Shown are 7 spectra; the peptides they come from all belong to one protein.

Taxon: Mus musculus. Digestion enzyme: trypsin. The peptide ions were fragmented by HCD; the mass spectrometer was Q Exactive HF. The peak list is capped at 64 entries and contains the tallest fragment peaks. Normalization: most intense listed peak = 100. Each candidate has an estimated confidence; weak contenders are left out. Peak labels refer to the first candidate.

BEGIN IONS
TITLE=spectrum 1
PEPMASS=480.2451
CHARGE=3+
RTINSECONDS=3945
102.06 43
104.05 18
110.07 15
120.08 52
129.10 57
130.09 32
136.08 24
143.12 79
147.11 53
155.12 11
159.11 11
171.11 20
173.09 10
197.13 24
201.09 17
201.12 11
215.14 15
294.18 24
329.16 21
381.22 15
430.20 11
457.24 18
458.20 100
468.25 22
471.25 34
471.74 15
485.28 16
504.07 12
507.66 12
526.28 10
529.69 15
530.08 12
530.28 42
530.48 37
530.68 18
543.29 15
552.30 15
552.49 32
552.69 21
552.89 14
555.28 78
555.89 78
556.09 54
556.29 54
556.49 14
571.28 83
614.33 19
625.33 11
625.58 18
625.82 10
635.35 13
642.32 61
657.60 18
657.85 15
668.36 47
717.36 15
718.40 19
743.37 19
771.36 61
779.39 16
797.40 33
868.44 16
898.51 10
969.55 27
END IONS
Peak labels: y1 +K (147.11); y2 +F (294.18); y3 +S (381.22); y4 +S (468.25); y5 +S (555.28); y6 +L (668.36); y7 +E (797.40); y8 +A (868.44); b3 +RGD (329.16); b4 +E (458.20); b5 +L (571.28); b6 +A (642.32); b7 +E (771.36); y1-H2O (129.10); y1-NH3 (130.09); y7-H2O (779.39); a4 (430.20); a5 (543.29); a6 (614.33); a7 (743.37); imm(E) (102.06); imm(F) (120.08)
Best hit: RGDELAELSSSFK (confident)

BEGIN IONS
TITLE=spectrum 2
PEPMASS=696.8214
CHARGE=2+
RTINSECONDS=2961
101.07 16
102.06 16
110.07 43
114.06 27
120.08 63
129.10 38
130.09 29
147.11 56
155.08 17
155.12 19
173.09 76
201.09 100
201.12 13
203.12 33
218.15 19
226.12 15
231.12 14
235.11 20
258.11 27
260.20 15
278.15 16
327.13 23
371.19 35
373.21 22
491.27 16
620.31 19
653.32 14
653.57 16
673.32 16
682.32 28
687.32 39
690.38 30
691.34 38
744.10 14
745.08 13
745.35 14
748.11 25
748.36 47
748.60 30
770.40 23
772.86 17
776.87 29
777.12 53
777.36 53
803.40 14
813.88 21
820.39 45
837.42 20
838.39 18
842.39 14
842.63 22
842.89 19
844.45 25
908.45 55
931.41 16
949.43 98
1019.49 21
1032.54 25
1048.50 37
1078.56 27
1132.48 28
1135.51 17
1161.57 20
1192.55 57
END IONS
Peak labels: y1 +K (147.11); y2 +M (278.15); y4 +NV (491.27); y5 +E (620.31); y6 +A (691.34); y7 +E (820.39); y8 +E (949.43); y9 +V (1048.50); y11 +GS (1192.55); b2 +AE (201.09); b3 +G (258.11); y1-H2O (129.10); y1-NH3 (130.09); y8-H2O (931.41); b4-H2O (327.13); a2 (173.09); imm(E) (102.06)
Best hit: AEGSVEEAENVMK (confident)

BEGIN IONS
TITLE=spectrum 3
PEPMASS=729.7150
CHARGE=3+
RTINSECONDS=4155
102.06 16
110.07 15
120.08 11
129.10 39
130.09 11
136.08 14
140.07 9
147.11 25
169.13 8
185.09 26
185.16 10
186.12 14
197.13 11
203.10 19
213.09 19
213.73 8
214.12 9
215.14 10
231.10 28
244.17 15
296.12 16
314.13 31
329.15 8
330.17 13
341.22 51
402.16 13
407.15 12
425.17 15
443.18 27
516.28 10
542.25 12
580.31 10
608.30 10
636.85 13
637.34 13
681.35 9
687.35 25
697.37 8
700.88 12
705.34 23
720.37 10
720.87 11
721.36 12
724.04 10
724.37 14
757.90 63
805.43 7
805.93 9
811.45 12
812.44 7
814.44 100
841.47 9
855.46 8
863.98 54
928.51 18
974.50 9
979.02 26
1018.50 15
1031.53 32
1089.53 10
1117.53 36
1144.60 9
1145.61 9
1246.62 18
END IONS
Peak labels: y1 +K (147.11); y6 (608.30); y7 +P (705.34); y10(2+) +GRL (516.28); y11(2+) +Q (580.31); y12(2+) +L (636.85); y13(2+) +Q (700.88); y14(2+) +N (757.90); y15(2+) +I (814.44); y16(2+) +V (863.98); y17(2+) +E (928.51); y18(2+) +T (979.02); b2 +ET (231.10); y1-H2O (129.10); y1-NH3 (130.09); y15-H2O(2+) (805.43); y15-NH3(2+) (805.93); y16-NH3(2+) (855.46); b2-H2O (213.09); b3-H2O (314.13); b4-H2O (443.18); b5-H2O (542.25); a1 (102.06); a2 (203.10); p-NH3(3+) (724.04); internal PGSS (329.15); internal TEV (330.17)
Best hit: ETTEVINQLQGRLPGSSTEK (confident)

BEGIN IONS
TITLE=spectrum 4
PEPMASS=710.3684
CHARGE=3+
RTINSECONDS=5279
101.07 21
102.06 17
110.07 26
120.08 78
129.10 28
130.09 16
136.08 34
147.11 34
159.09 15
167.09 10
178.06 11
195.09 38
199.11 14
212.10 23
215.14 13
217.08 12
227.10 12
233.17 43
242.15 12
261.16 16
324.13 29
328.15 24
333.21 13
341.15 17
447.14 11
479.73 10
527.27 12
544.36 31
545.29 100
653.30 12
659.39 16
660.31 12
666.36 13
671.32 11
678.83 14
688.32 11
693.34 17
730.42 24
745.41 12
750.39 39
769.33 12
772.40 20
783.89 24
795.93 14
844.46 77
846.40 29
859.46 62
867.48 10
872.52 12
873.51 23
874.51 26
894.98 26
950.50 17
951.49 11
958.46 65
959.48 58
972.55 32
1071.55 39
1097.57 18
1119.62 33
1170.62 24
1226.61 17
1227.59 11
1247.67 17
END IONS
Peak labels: y1 +K (147.11); y4 +LRQ (544.36); y5 +D (659.39); y6 +A (730.42); y7 +E (859.46); y8 +I (972.55); y9 +F (1119.62); y10 +Q (1247.67); y12(2+) +EL (745.41); y13(2+) +T (795.93); y14(2+) +P (844.46); y15(2+) +T (894.98); b2 +NP (212.10); b3 +E (341.15); b7 (769.33); y1-H2O (129.10); y1-NH3 (130.09); y16-H2O(2+) (950.50); internal PET (328.15); imm(Q) (101.07); imm(E) (102.06); imm(F) (120.08)
Best hit: NPETPTELQFIEADLRQK (confident)
Further peaks fit a co-eluting peptide: GHEFSIPFVEMK/2 at m/z 710.85, with b2 (195.09); b6 (671.32); y6 (750.39); y9 (1097.57); y10 (1226.61)

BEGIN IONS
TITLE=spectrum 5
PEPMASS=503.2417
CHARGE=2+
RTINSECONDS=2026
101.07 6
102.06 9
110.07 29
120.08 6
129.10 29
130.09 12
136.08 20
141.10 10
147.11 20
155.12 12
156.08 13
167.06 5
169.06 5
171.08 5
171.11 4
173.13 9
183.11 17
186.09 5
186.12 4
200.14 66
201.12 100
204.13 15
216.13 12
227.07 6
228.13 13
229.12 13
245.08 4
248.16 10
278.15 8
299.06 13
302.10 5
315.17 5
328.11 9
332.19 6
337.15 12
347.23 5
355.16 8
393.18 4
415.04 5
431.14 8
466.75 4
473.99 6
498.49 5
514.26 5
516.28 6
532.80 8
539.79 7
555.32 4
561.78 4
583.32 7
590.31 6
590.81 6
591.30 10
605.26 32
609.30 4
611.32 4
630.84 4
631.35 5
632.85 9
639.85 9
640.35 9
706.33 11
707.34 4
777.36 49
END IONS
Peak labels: y1 +K (147.11); y2 +T (248.16); y3 +V (347.23); y5 +DE (591.30); y6 +D (706.33); y7 +A (777.36); b2 +DI (229.12); y1-H2O (129.10); y1-NH3 (130.09); a2 (201.12); internal ADD (302.10); internal ADDE (431.14); imm(E) (102.06)
Best hit: DIADDEVTK (confident)

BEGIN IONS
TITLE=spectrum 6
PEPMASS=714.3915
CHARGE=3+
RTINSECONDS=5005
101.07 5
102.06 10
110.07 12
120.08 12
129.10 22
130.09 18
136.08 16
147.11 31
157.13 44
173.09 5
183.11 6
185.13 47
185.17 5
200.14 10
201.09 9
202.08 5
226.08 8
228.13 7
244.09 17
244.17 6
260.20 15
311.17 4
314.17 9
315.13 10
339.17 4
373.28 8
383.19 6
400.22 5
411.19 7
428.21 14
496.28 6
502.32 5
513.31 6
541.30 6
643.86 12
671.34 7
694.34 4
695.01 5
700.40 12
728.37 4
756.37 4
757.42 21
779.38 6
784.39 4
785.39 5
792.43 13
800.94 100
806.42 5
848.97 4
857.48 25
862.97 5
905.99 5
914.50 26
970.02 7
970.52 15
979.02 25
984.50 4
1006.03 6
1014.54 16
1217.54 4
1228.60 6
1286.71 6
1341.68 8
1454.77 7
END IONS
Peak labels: y1 +K (147.11); y2 +L (260.20); y3 +L (373.28); y4 +E (502.32); y11 (1286.71); y11(2+) (643.86); y12(2+) +L (700.40); y13(2+) +N (757.42); y14(2+) +S (800.94); y15(2+) +I (857.48); y16(2+) +N (914.50); y17(2+) +E (979.02); y18(2+) +A (1014.54); b2 +LA (185.13); b3 +E (314.17); b4 +N (428.21); b5 +I (541.30); y1-H2O (129.10); y1-NH3 (130.09); y14-NH3(2+) (792.43); y15-NH3(2+) (848.97); y16-NH3(2+) (905.99); y17-H2O(2+) (970.02); y18-NH3(2+) (1006.03); b4-NH3 (411.19); a2 (157.13); a4 (400.22); internal AE-CO (173.09); internal NI-CO (200.14); internal AE (201.09); internal SN (202.08); internal EN-H2O (226.08); internal NI (228.13); internal EN (244.09); internal AEN (315.13); imm(E) (102.06); y17-H2O(2+) 13C (970.52)
Best hit: LAENISNLNNSLRAEELLK (confident)

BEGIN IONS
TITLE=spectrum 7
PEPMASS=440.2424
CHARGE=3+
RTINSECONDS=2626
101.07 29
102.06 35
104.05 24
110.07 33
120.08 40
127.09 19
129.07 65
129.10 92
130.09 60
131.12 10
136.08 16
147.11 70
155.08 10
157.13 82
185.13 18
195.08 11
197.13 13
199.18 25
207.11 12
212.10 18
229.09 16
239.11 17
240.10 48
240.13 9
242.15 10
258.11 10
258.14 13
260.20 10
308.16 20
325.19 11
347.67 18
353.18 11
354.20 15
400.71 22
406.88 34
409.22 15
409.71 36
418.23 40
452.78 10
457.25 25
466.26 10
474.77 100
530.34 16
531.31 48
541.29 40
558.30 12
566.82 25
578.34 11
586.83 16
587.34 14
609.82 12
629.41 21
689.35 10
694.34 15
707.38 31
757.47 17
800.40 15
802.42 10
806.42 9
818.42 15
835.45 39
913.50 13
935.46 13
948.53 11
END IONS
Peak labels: y1 +K (147.11); y4 +RFQ (578.34); y5 +E (707.38); y5(2+) (354.20); y6 +Q (835.45); y6(2+) (418.23); y7 +L (948.53); y7(2+) (474.77); y8(2+) +I (531.31); b2 +EQ (258.11); y1-H2O (129.10); y1-NH3 (130.09); y2-NH3 (258.14); y6-NH3 (818.42); y6-H2O(2+) (409.22); y6-NH3(2+) (409.71); y7-NH3(2+) (466.26); y9-NH3(2+) (586.83); b2-H2O (240.10); b3-H2O (353.18); a1 (102.06); internal QI (242.15); imm(Q) (101.07); imm(F) (120.08)
Best hit: EQILQERFQK (confident)

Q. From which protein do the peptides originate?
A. Nesprin-1 (Syne1, Q6ZWR6).